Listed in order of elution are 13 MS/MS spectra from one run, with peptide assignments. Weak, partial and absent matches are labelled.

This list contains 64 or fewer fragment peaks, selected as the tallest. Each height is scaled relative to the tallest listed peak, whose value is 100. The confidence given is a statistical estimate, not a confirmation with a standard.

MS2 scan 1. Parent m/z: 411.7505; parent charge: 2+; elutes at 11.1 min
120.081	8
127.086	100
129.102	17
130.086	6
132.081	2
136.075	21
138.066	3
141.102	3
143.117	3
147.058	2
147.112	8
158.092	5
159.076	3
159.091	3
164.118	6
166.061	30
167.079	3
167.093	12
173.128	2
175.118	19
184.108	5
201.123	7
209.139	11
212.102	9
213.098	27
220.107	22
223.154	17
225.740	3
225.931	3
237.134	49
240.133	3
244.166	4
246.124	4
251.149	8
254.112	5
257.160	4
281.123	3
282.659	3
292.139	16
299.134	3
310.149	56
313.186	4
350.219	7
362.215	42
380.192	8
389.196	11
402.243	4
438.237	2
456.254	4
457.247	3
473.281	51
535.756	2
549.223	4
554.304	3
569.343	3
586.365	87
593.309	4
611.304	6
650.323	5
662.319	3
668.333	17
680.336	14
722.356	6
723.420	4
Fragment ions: 175.118 = y1, 402.243 = y3, 473.281 = y4, 586.365 = y5, 723.420 = y6, 362.215 = y6(2+), 237.134 = b2, 350.219 = b3, 158.092 = y1-NH3, 257.160 = y2-NH3, 456.254 = y4-NH3, 569.343 = y5-NH3, 209.139 = a2, 313.186 = internal IAQ
Sequences that fit: {"VHIAQVR": "98%"}

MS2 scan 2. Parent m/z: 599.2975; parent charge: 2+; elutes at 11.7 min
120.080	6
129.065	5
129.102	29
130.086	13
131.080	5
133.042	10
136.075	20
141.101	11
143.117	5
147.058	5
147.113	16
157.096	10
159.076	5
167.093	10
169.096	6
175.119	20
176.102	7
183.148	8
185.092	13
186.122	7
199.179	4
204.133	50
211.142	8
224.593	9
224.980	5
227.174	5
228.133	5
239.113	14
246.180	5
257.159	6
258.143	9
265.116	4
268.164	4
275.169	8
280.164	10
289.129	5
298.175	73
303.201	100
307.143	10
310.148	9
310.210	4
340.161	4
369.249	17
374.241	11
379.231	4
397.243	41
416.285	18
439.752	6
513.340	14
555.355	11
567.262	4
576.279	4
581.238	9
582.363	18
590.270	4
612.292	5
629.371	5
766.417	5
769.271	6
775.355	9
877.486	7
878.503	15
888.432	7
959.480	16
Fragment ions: 175.119 = y1, 612.292 = y4, 775.355 = y5, 888.432 = y6, 959.480 = y7, 239.113 = b2, 310.148 = b3, 136.075 = immonium Y
Sequences that fit: {"THAIYHWNR": "70%"}

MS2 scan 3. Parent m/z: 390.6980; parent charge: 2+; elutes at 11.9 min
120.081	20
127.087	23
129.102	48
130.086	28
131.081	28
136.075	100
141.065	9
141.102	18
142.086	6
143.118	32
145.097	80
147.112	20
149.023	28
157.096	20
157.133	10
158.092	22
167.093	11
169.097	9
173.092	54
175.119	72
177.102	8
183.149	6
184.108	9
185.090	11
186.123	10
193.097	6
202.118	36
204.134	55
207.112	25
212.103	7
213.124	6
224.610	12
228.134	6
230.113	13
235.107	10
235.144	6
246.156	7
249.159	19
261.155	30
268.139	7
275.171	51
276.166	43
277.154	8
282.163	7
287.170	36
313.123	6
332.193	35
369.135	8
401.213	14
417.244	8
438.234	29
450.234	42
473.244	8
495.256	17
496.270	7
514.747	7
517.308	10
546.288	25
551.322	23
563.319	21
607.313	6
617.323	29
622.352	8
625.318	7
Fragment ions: no ion series assigned
Sequences that fit: none found

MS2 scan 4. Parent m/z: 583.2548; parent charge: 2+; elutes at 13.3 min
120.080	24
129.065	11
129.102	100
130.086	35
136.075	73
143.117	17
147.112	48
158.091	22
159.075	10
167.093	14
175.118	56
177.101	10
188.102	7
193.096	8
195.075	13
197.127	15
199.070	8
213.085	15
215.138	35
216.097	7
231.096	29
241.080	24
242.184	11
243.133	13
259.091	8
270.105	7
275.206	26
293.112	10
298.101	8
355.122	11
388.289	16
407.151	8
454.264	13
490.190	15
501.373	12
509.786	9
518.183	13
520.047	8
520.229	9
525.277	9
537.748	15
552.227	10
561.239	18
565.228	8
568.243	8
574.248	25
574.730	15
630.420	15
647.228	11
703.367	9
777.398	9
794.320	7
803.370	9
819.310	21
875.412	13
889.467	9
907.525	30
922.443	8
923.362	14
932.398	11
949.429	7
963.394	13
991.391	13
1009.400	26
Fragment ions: 175.118 = y1, 794.320 = y6, 923.362 = y7, 243.133 = b2, 991.391 = b8, 158.091 = y1-NH3, 215.138 = a2, 574.248 = parent-H2O(2+), 574.730 = parent-NH3(2+)
Sequences that fit: {"IEEAC[Carbamidomethyl]DLC[Carbamidomethyl]R": "55%"}

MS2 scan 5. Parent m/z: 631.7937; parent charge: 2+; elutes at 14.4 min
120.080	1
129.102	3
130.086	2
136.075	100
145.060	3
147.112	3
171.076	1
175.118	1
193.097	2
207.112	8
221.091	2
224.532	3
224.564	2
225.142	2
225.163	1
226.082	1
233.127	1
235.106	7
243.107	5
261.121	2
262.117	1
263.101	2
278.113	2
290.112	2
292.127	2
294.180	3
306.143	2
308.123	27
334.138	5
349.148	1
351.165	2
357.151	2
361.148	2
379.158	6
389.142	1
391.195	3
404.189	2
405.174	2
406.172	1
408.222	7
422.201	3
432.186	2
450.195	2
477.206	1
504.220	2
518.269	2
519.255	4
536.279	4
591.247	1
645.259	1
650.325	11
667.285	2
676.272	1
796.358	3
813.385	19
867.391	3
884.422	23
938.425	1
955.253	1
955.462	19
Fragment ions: no ion series assigned
Sequences that fit: none found

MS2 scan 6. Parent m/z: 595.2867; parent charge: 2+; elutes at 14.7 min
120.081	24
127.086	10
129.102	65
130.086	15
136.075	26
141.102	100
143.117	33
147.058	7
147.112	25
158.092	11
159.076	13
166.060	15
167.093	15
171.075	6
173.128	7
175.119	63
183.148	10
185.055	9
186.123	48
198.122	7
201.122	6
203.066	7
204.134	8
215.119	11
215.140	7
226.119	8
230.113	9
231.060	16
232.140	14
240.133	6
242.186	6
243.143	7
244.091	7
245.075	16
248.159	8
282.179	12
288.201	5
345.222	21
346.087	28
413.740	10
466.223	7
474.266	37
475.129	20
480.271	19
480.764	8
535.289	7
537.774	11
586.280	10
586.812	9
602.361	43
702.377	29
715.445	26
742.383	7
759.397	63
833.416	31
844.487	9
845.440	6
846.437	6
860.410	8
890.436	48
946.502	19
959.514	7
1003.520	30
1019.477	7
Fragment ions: 175.119 = y1, 232.140 = y2, 345.222 = y3, 474.266 = y4, 602.361 = y5, 715.445 = y6, 844.487 = y7, 959.514 = y8, 537.774 = y9(2+), 231.060 = b2, 346.087 = b3, 475.129 = b4, 158.092 = y1-NH3, 413.740 = y7-H2O(2+), 203.066 = a2, 586.280 = parent-H2O(2+)
Sequences that fit: {"DDDELKEIGR": "99%"}

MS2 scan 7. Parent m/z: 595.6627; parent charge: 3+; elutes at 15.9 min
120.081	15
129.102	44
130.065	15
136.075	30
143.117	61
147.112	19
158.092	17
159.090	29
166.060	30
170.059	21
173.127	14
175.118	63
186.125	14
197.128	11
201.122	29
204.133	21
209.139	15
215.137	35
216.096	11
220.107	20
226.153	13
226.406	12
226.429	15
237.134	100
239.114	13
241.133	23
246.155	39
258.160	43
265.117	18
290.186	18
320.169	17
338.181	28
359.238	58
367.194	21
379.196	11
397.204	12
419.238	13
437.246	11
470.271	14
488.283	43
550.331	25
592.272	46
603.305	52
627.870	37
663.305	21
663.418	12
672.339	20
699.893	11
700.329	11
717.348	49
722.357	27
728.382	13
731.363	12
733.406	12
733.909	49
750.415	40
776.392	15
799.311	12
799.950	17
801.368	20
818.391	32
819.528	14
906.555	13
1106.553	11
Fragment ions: 175.118 = y1, 819.528 = y7, 906.555 = y8, 699.893 = y12(2+), 750.415 = y13(2+), 799.950 = y14(2+), 158.092 = y1-NH3, 258.160 = a2, 136.075 = immonium Y, 159.090 = immonium W
Sequences that fit: {"WVTYITDSPKPPPKR": "90%"}

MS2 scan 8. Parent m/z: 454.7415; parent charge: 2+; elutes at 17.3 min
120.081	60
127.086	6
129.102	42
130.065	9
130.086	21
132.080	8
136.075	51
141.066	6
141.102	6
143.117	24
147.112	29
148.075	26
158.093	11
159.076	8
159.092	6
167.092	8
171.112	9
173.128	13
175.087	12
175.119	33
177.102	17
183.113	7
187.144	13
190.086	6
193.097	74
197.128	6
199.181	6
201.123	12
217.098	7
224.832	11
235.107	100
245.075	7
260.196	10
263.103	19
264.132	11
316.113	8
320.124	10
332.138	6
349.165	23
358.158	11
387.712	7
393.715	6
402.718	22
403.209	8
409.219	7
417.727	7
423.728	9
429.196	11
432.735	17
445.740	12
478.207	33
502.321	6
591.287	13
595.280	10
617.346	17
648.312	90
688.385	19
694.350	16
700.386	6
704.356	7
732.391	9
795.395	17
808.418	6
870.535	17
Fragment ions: 147.112 = y1, 260.196 = y2, 502.321 = y4, 617.346 = y5, 129.102 = y1-H2O, 130.086 = y1-NH3, 264.132 = a2, 445.740 = parent-H2O(2+), 136.075 = immonium Y
Sequences that fit: {"QYDELLK": "90%"}

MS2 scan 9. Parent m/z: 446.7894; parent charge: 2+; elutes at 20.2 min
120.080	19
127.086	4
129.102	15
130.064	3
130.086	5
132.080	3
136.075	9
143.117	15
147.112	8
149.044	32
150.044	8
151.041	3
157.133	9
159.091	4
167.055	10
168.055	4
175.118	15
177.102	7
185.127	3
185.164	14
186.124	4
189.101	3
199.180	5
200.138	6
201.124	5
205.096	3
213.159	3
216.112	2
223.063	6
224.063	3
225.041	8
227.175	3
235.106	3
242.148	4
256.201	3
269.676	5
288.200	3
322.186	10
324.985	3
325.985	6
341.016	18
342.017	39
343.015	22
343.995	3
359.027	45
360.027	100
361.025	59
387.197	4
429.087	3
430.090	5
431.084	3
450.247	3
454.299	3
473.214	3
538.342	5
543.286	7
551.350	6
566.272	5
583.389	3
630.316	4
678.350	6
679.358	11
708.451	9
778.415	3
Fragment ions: 175.118 = y1, 288.200 = y2, 538.342 = y4, 269.676 = y4(2+), 708.451 = y6, 185.127 = b2, 242.148 = b3, 157.133 = a2
Sequences that fit: {"ALGLHLLR": "90%"}

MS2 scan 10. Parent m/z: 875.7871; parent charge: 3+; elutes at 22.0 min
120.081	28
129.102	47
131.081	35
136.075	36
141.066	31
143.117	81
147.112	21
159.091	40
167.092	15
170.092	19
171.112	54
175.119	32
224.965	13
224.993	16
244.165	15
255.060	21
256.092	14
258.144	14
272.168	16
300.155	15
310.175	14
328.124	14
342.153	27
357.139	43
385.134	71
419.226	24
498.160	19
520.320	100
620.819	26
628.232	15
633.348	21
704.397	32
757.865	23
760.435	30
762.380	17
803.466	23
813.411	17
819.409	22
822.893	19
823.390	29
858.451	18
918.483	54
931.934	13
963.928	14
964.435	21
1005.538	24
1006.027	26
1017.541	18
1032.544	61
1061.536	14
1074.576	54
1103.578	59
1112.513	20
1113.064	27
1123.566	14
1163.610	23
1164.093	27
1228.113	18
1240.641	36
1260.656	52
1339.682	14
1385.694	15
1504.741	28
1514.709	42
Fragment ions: 175.119 = y1, 760.435 = y6, 1032.544 = y9, 1103.578 = y10, 1240.641 = y11, 620.819 = y11(2+), 1005.538 = y18(2+), 1113.064 = y20(2+), 1163.610 = y21(2+), 1228.113 = y22(2+), 171.112 = b2, 300.155 = b3, 1123.566 = b11, 1385.694 = b13, 1504.741 = b14-H2O, 143.117 = a2, 120.081 = immonium F, 136.075 = immonium Y
Sequences that fit: {"AVETSQGTHLVYVHAGTNPFEVIR": "90%"}

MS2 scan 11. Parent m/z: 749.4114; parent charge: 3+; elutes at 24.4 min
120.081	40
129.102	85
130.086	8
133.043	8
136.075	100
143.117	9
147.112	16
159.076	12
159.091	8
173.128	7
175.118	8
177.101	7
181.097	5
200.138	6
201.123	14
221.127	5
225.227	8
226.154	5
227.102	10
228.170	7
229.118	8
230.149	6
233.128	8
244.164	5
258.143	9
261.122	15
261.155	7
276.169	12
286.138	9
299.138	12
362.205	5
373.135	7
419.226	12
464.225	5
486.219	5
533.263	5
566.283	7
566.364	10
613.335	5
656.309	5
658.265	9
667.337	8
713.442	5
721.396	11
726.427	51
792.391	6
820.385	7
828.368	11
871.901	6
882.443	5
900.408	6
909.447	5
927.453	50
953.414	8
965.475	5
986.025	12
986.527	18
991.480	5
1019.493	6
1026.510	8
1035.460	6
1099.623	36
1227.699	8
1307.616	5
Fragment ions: 175.118 = y1, 726.427 = y6, 1099.623 = y9, 1227.699 = y10, 986.025 = y17(2+), 276.169 = b2, 1019.493 = b9, 120.081 = immonium F, 136.075 = immonium Y, 986.527 = y17(2+) 13C
Sequences that fit: {"FKLEDSAEVKPYIPLLNNR": "90%"}

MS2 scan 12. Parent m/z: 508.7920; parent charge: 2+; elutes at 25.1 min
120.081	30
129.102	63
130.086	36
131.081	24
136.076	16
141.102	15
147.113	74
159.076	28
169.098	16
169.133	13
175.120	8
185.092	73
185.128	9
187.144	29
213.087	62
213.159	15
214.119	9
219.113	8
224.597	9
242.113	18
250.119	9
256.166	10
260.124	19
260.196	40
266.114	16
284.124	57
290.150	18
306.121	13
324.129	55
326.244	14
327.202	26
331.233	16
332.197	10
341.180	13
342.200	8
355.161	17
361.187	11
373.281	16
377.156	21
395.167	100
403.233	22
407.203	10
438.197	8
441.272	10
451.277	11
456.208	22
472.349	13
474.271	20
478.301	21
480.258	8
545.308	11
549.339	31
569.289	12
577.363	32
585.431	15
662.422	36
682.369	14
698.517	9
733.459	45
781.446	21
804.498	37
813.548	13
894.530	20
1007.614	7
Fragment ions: 147.113 = y1, 260.196 = y2, 331.233 = y3, 478.301 = y4, 549.339 = y5, 662.422 = y6, 733.459 = y7, 804.498 = y8, 451.277 = y9(2+), 213.087 = b2, 284.124 = b3, 355.161 = b4, 129.102 = y1-H2O, 130.086 = y1-NH3, 266.114 = b3-H2O, 185.092 = a2, 141.102 = internal PA-CO, 169.098 = internal PA, 185.128 = internal AL, 219.113 = internal AF, 256.166 = internal AAL, 290.150 = internal AFA, 327.202 = internal AALA, 332.197 = internal LAF, 403.233 = internal ALAF, 120.081 = immonium F
Sequences that fit: {"DPAALAFAIK": "99%"}
Probably co-isolated: TGTIPDKDILVLIK/3 at m/z 509.31, with 159.076 = b2, 260.124 = b3, 373.281 = y3, 472.349 = y4, 585.431 = y5, 698.517 = y6, 813.548 = y7

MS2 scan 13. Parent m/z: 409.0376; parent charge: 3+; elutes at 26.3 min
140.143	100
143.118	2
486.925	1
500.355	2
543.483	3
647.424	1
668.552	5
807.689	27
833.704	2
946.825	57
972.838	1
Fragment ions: no ion series assigned
Sequences that fit: no confident match

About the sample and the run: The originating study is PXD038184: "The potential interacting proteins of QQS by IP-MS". The sample was obtained from Arabidopsis thaliana. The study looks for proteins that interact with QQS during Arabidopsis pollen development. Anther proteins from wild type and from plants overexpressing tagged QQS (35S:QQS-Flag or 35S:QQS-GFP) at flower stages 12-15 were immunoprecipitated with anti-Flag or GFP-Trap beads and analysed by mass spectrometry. Experimental condition: material: anthers; time: flower stage 12-15; extract: immunoprecipitate. The peptides result from digestion with trypsin. Data were collected with HCD fragmentation on LTQ.